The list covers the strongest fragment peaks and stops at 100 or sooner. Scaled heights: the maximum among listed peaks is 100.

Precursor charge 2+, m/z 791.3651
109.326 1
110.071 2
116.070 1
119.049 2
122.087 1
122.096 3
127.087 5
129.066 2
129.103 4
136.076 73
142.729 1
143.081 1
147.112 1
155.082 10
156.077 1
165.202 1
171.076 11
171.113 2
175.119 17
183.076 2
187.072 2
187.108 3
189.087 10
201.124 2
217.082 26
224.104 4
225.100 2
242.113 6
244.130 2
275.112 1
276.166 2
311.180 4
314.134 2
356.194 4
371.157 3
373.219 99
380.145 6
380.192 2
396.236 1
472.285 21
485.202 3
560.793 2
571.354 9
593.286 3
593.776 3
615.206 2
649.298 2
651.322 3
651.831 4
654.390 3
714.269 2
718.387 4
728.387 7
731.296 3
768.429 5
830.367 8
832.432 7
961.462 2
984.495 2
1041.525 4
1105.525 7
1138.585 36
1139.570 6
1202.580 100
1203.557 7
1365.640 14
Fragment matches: 175.119 = y1 | 276.166 = y2 | 373.219 = y3 | 472.285 = y4 | 571.354 = y5 | 718.387 = y6 | 832.432 = y7 | 961.462 = y8 | 1105.525 = y10 | 1202.580 = y11 | 1365.640 = y12 | 217.082 = b2 | 380.145 = b3 | 356.194 = y3-NH3 | 654.390 = y6-CH4SO | 768.429 = y7-CH4SO | 1041.525 = y10-CH4SO | 1138.585 = y11-CH4SO | 593.286 = y11-NH3 2+ | 189.087 = a2 | 127.087 = PG-CO internal | 155.082 = PG internal | 224.104 = PGS-H2O internal | 242.113 = PGS internal | 371.157 = PGSE internal | 136.076 = imm Y
Putative peptide: TDYPGSENM(ox)VVPTR
ID confidence: 0.99
Modifications: oxidation on M9; Formula: C66H104N18O25S; Share of listed intensity explained: 81%; Cleavages seen: 11 of 13; Observed mass: 1580.716 Da; Order not fixed by the main ion series: T1-D2, G5-S6

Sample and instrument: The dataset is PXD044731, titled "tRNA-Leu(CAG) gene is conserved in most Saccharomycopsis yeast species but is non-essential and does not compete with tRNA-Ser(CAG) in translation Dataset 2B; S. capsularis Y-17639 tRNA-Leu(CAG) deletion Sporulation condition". Derived from Saccharomycopsis capsularis. Protease used: trypsin. Spectra were acquired on Q Exactive. Fragment m/z values are singly charged equivalents where a charge could be assigned, and as recorded otherwise.